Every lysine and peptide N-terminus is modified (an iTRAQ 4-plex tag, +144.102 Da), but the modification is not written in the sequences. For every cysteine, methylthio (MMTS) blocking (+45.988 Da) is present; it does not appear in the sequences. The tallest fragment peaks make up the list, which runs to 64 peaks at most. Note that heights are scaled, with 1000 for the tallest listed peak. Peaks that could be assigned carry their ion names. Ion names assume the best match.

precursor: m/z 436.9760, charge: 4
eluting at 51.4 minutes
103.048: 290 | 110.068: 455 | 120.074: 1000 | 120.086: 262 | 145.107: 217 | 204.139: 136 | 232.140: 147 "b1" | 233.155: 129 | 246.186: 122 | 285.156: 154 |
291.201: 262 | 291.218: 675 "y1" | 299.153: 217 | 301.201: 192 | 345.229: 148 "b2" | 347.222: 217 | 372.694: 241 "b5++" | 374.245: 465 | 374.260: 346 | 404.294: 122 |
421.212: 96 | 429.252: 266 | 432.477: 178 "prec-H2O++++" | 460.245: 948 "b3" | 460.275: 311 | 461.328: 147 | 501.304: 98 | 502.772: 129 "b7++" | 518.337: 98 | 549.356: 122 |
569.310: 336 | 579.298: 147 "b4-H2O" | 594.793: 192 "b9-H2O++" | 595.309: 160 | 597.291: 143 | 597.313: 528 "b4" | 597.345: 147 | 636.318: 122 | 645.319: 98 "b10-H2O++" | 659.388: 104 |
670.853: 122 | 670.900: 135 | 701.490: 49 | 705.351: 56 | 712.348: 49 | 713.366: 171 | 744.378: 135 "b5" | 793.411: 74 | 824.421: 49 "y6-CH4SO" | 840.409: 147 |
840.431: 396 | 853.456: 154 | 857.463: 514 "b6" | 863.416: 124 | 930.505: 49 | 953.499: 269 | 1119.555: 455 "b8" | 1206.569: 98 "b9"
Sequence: SLDHFLFDSTM(+15.99)K
Confidence: 99%
Lower-ranked matches: nothing close
Molecular formula: C73[13C]6H121N17[15N]2O23S; Order taken from the database: T10-M11

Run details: Taxonomy: Arabidopsis thaliana. Root membrane proteins were digested with trypsin, labelled with iTRAQ 4-plex and fractionated by SCX. LC-MS/MS ran on a Waters Q-TOF Premier (replicate 1) or an AB SCIEX TripleTOF 5600 (replicates 2 and 3). Conditions of this sample: material: root; fraction: SCX fraction 48. Protein cleavage by trypsin. Analysis was carried out on TripleTOF 5600.